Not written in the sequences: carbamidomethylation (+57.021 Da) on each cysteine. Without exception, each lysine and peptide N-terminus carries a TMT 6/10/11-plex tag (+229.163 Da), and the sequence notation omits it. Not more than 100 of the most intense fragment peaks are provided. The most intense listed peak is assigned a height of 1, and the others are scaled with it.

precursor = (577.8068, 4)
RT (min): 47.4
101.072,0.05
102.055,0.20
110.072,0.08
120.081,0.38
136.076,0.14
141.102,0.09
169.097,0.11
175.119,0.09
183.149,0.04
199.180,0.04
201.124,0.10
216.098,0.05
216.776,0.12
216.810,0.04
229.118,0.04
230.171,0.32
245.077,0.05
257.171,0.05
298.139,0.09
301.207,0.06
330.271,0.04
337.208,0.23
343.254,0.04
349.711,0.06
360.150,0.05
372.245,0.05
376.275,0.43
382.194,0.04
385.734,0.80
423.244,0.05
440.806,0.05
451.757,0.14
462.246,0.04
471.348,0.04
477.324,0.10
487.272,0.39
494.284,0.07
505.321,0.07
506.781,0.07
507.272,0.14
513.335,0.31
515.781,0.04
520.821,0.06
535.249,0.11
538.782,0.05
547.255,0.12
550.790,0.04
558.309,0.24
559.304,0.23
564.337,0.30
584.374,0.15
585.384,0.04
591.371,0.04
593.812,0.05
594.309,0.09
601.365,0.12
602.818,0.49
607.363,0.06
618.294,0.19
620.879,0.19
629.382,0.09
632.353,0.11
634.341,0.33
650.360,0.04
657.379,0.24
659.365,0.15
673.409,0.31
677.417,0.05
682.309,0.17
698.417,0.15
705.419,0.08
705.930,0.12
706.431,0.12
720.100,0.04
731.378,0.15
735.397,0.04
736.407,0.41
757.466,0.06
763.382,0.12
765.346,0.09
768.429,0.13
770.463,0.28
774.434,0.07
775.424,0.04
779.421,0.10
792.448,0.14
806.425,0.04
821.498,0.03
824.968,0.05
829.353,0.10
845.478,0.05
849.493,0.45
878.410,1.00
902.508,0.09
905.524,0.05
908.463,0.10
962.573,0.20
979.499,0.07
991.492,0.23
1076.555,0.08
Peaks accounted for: y1 +K = 376.28; y2 +H = 513.34; y2++ = 257.17; y3 +A = 584.37; y4 +N = 698.42; y4++ = 349.71; y5 +F = 845.48; y5++ = 423.24; y6 +G = 902.51; y6++ = 451.76; y7++ +Q = 515.78; y8++ +S = 559.30; y9++ +S = 602.82; y10++ +L = 659.37; b1 +A = 301.21; b2 +A = 372.25; b3 +D = 487.27; b4 +F = 634.34; b5 +E = 763.38; b6 +D = 878.41; b7 +L = 991.49; y7-NH3++ = 507.27; y8-NH3++ = 550.79; y9-H2O++ = 593.81; y9-NH3++ = 594.31; y10-H2O++ = 650.36; int(SSQG) = 360.15; imm Q = 101.07; imm E = 102.06; imm H = 110.07; imm F = 120.08; intact tag = 230.17
Peptide call: AADFEDLLSSQGFNAHK (99%)
Modifications: only the fixed ones | Chemical formula: C97[13C]8H160N24[15N]2O32 | Calculated mass: 2307.1901 Da | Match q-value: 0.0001 | Protein match: Auxilin (Dnajc6, A0A8I6AMT9) | Location: 834-850 | Species: Rattus norvegicus | Order not fixed by the main ion series: none
Probably mixed in: IFTNSLM(+15.99)FGTSDR (3+), giving y1 = 175.12; y5 = 535.25; b3 = 591.37; b5 = 792.45; y7 = 829.35; b6 = 905.52

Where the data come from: Organism(s): Rattus norvegicus. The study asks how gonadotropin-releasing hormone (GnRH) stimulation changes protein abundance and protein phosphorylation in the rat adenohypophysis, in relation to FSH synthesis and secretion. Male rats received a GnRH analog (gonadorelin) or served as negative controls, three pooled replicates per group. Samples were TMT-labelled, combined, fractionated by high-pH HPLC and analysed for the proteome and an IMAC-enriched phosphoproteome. Conditions of this sample: material: adenohypophysis; multiplexed conditions: negative control and GnRH (gonadorelin) treated. The digest was prepared with trypsin. Instrument = Q Exactive HF; fragmentation = HCD.